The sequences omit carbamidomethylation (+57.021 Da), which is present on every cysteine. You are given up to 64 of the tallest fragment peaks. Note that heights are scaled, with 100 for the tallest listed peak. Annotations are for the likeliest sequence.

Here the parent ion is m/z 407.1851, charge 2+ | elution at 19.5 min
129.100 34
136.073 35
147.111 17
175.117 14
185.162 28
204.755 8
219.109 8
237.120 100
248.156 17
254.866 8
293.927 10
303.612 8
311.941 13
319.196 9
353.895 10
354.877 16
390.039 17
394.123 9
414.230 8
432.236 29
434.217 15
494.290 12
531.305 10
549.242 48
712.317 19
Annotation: [(147.111, "y1+"), (434.217, "y4+"), (549.242, "y5+"), (712.317, "y6+"), (237.120, "a2+"), (136.073, "immonium Y")]
Plausible peptides:
1) TYDEASK - high, 98%
PTMs: none
Mass error: +0.5 ppm
Bond coverage: 4 of 6
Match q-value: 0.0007
Observed mass: 812.356 Da
Residues whose order the peaks leave open: E4-S6

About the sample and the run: The origin of the sample is Arabidopsis thaliana. Protease: trypsin. Precursors were fragmented using HCD; instrument: Orbitrap Exploris 480.